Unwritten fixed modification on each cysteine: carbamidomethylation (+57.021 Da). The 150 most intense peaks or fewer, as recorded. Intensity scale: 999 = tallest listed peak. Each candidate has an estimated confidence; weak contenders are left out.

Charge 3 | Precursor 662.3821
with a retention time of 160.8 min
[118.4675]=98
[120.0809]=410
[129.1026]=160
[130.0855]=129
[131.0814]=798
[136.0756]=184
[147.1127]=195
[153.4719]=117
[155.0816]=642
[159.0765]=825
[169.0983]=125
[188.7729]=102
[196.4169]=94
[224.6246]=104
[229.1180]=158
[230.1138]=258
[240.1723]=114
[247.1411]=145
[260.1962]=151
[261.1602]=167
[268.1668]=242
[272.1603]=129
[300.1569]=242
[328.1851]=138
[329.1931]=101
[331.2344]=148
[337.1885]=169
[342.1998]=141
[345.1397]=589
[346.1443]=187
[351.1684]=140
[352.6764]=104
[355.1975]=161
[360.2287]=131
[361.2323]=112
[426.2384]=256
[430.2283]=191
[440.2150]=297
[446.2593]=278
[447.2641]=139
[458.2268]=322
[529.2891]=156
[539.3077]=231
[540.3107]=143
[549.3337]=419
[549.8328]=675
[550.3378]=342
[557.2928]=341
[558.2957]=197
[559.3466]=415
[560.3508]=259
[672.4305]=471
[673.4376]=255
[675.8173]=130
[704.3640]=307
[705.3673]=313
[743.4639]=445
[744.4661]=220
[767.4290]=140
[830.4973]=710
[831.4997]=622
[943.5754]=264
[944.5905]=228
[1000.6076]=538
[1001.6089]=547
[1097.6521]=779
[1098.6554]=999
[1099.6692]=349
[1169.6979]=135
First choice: SAADIVFLAPGLSAIIDALK
Confidence: 0.99
Theoretical neutral mass: 1984.1245 Da; Mass error: -0.0 ppm; Cleavages seen: 17 of 19; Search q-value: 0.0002
Identified fragments: [(1098.6554, "y11 isotope"), (159.0765, "b2"), (131.0814, "a2"), (1097.6521, "y11"), (830.4973, "y8"), (155.0816, "PG internal"), (831.4997, "y8 isotope"), (345.1397, "b4"), (1001.6089, "y10 isotope"), (1000.6076, "y10"), (672.4305, "y6"), (743.4639, "y7"), (549.3337, "y11^2+"), (559.3466, "y5"), (120.0809, "imm(F)"), (557.2928, "b6"), (458.2268, "b5"), (704.3640, "b7"), (440.2150, "b5-18"), (446.2593, "y4"), (943.5754, "y9"), (560.3508, "y5 isotope"), (230.1138, "b3"), (673.4376, "y6 isotope"), (300.1569, "ADI internal"), (268.1668, "PGL internal"), (744.4661, "y7 isotope"), (558.2957, "b6 isotope"), (147.1127, "y1"), (430.2283, "a5"), (346.1443, "b4 isotope"), (261.1602, "FL internal"), (355.1975, "PGLS internal"), (129.1026, "y1-18"), (229.1180, "DI internal"), (260.1962, "y2"), (331.2344, "y3"), (342.1998, "IID internal"), (447.2641, "y4 isotope"), (328.1851, "DIV internal"), (360.2287, "IVF internal"), (272.1603, "LSA internal"), (130.0855, "y1-17"), (169.0983, "AP internal")]

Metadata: This one is from Saccharomyces cerevisiae. The protease used was trypsin. Mass spectrometer used: Orbitrap Exploris 480.